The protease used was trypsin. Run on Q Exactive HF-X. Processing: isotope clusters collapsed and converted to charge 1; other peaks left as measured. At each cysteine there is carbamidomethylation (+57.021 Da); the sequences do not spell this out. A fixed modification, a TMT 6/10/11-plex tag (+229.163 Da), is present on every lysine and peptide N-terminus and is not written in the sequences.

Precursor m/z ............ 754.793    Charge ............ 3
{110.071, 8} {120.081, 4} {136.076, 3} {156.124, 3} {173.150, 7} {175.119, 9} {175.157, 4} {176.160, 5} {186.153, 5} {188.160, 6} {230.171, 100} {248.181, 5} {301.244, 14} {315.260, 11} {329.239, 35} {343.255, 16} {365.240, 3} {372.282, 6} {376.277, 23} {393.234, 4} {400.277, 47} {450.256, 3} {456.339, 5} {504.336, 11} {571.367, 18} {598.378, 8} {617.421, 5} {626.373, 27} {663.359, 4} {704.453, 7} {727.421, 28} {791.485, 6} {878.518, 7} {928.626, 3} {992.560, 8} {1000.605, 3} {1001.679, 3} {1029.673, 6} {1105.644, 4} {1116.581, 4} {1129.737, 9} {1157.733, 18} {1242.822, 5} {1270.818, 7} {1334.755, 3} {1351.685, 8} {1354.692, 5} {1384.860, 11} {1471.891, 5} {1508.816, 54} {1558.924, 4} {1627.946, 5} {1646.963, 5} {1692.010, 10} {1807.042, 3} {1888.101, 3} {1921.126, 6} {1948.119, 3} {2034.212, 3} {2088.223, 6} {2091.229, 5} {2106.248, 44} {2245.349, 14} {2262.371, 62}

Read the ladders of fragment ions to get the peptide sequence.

The uncharged mass of the precursor at m/z 754.793 (3+) is 2261.357 Da.

y-ion series, C-terminus onward, starting at 19.018 (water plus a proton):
y1 376.277: +357.259 = K(+229.16)
y2 504.336: +128.059 = Q
y3 617.421: +113.085 = L/I
y4 704.453: +87.032 = S
y5 791.485: +87.032 = S
y6 878.518: +87.033 = S
y7 992.560: +114.042 = N
y8 1105.644: +113.084 = L/I
y10 1334.755: +229.111 = perhaps Q + T (order unknown)
y11 1692.010: +357.255 = K(+229.16)
y12 1807.042: +115.032 = D
Subtract the last y ion from the whole peptide (MH+): 455.32 = a gap consistent with L/I + L/I, after taking off the terminal +229.16

Start at 1.007 (a proton) and follow the b series from the N-terminus:
b1 343.255: +342.248 = L/I with the terminal +229.16
b2 456.339: +113.084 = L/I
b3 571.367: +115.028 = D
b4 928.626: +357.259 = K(+229.16)
b5 1029.673: +101.047 = T
b6 1157.733: +128.060 = Q
b7 1270.818: +113.085 = L/I
b8 1384.860: +114.042 = N
b9 1471.891: +87.031 = S
b10 1558.924: +87.033 = S

The peptide matched here is IIDKTQLNSSSLQK; its mass is calculated as 2261.356 Da. The masses do not tell L from I, so that choice is not read from the ladders.

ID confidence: very high
Assignments: [(376.277, "y1"), (504.336, "y2"), (617.421, "y3"), (704.453, "y4"), (791.485, "y5"), (878.518, "y6"), (992.560, "y7"), (1105.644, "y8"), (1334.755, "y10"), (1692.010, "y11"), (1807.042, "y12"), (343.255, "b1"), (456.339, "b2"), (571.367, "b3"), (928.626, "b4"), (1029.673, "b5"), (1157.733, "b6"), (1270.818, "b7"), (1384.860, "b8"), (1471.891, "b9"), (1558.924, "b10"), (1627.946, "b11-H2O"), (315.260, "a1"), (1001.679, "a5"), (1129.737, "a6"), (1242.822, "a7"), (2262.371, "prec"), (230.171, "intact tag")]